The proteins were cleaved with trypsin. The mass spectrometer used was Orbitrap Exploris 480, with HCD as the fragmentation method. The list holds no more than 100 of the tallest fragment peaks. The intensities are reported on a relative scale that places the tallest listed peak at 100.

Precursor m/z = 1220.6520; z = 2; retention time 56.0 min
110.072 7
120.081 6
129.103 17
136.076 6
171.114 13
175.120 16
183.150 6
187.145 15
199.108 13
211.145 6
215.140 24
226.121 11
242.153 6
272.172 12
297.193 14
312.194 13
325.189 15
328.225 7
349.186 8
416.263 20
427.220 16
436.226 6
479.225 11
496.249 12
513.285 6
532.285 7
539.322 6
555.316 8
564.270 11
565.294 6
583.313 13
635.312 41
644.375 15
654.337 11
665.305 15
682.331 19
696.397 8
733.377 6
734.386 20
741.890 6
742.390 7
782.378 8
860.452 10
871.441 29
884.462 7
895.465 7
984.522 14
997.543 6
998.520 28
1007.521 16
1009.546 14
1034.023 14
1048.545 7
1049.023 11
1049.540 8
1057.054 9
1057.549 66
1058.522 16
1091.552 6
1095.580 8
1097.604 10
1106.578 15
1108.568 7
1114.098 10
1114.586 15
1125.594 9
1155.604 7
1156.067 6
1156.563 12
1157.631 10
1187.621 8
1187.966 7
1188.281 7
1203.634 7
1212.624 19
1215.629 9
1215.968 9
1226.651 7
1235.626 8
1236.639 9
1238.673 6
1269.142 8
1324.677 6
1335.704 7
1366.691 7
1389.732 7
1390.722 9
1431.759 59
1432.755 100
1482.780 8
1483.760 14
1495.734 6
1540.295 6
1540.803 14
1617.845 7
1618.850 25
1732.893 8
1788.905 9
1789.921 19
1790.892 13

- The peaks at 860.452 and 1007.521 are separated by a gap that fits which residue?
  The step is 147.069; phenylalanine (F) has residue mass 147.068 and matches it.

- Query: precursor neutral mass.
  That works out to 2439.289 Da: (m/z − 1.00728) × 2.

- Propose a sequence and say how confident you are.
  1. TLLPAGVGNWPVEVFTDLDAAVR (99%)

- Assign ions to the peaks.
  175.120 -> y1; 416.263 -> y4; 644.375 -> y6; 860.452 -> y8; 1007.521 -> y9; 1106.578 -> y10; 1235.626 -> y11; 1431.759 -> y13; 1617.845 -> y14; 1788.905 -> y16; 1057.054 -> y20(2+); 215.140 -> b2; 328.225 -> b3; 1009.546 -> b10; 513.285 -> y5-18; 1048.545 -> y20-17(2+); 187.145 -> a2; 226.121 -> internal-PAG; 242.153 -> internal-AAV; 325.189 -> internal-PAGV; 120.081 -> F immonium; 1236.639 -> y11 M+1; 1432.755 -> y13 M+1

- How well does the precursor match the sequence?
  theoretical_mz=1220.6472; error=+3.9 ppm.

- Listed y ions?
  y1, y4, y6, y8, y9, y10, y11, y13, y14, y16 and y20.